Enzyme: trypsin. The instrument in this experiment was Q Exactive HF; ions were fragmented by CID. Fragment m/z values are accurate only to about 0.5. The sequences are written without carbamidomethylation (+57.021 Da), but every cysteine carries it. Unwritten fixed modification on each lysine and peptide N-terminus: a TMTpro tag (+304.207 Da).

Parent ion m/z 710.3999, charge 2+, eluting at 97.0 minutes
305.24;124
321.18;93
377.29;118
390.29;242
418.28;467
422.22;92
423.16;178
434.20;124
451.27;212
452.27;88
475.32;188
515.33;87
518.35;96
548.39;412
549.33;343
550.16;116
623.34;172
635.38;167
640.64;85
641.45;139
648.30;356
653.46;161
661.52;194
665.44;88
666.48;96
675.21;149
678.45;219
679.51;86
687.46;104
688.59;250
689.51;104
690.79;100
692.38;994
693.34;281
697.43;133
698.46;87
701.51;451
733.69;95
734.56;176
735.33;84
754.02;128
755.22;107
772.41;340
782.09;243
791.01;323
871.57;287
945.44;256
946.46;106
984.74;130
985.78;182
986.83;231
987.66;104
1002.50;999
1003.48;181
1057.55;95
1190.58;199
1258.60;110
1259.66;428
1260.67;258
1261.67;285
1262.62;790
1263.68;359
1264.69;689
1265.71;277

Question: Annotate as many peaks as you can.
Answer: 648.30 (y(5)); 945.44 (y(8) +PAE); 1002.50 (y(9) +G); 418.28 (b(1) +L); 475.32 (b(2) +G); 772.41 (b(5) +PAE); 871.57 (b(6) +V); 1057.55 (b(7) +W); 390.29 (a(1)); 701.51 (prec-H2O++); 946.46 (y(8) isotope); 1003.48 (y(9) isotope)

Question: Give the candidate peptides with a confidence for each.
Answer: LGPAEVWTSR (confidence 0.98)

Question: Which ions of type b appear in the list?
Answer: b1, b2, b5, b6 and b7.

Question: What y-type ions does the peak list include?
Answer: y5, y8 and y9.

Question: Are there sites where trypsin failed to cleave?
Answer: Count: 0.